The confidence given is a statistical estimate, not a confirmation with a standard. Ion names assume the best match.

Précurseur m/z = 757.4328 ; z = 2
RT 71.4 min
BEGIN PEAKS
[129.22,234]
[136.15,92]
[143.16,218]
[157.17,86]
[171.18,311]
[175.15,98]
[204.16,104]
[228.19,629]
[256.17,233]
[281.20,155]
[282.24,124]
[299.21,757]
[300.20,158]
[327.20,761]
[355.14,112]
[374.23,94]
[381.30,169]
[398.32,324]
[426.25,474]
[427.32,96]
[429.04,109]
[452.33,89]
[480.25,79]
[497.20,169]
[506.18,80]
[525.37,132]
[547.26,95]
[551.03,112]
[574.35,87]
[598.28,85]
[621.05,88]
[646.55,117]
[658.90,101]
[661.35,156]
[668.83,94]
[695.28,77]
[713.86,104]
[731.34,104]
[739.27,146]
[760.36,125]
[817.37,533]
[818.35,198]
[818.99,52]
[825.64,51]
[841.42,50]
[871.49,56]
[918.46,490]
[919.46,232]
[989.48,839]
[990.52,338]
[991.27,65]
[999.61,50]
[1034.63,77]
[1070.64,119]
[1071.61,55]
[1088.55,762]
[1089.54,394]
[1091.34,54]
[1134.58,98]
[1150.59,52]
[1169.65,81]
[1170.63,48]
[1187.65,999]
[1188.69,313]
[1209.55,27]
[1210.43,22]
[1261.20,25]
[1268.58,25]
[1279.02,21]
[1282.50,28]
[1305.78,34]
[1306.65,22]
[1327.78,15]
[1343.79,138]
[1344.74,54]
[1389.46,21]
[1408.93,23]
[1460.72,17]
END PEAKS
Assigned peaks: 1187.65 is y12, 989.48 is y10, 1088.55 is y11, 327.20 is b4, 299.21 is y3-H2O or a4, 228.19 is b3, 817.37 is y8, 918.46 is y9, 426.25 is b5, 1089.54 is y11 iso1, 990.52 is y10 iso1, 398.32 is a5, 1188.69 is y12 iso1, 171.18 is b2, 919.46 is y9 iso1, 143.16 is a2, 818.35 is y8 iso1, 661.35 is y6, 1343.79 is y14, 525.37 is b6, 760.36 is y7, 1070.64 is y11-H2O, 204.16 is y2, 427.32 is b5 iso1, 547.26 is y5, 1169.65 is y12-H2O or a13, 1344.74 is y14 iso1, 1268.58 is y13-H2O
Peptide call: AVGVVVATGVNTEIGK
Conf.: secure
Mods: none
Molecular formula: C66H116N18O22
Calculated monoisotopic mass: 1512.8512 Da
Error: -0.1 ppm
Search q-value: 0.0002
Species: Danio rerio
Order not shown by the fragments: A1-V2, T12-I14, G15-K16

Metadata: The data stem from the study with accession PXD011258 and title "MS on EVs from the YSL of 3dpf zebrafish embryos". The sample was obtained from Danio rerio. Sample details: material: extracellular vesicles. Digestion was done with trypsin. Fragmentation by HCD; spectra measured on LTQ Orbitrap. Fragment m/z values are accurate only to about 0.5.